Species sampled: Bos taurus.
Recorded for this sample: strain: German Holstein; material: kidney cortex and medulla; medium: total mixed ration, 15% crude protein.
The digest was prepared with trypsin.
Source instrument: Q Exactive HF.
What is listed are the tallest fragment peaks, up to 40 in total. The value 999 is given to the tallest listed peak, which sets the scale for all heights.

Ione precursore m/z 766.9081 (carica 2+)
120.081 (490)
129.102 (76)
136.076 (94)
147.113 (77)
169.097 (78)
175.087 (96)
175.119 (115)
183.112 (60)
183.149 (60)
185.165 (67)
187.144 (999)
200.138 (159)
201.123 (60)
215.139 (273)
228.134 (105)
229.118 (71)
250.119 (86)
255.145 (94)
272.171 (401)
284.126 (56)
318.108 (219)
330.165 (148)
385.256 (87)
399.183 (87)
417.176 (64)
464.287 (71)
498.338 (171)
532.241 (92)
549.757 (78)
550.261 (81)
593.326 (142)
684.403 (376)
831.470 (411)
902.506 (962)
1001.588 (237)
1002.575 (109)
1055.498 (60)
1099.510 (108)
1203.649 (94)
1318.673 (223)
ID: TIDW(ox)VAFGEIIPR
Match probability: 90%
Formula: C72H109N17O20
Mass error: -1.2 ppm
Matched intensity: 75%
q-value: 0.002
Interpreted peaks: 120.08 [immonium F] | 175.12 [y1] | 187.14 [a2] | 201.12 [int ID-CO] | 215.14 [b2] | 229.12 [int ID] | 255.15 [y2-NH3] | 272.17 [y2] | 318.11 [int DW(ox)] | 330.17 [b3] | 385.26 [y3] | 417.18 [int DW(ox)V] | 498.34 [y4] | 532.24 [b4] | 593.33 [y10-H2O++] | 684.40 [y6] | 831.47 [y7] | 902.51 [y8] | 1203.65 [y10] | 1318.67 [y11]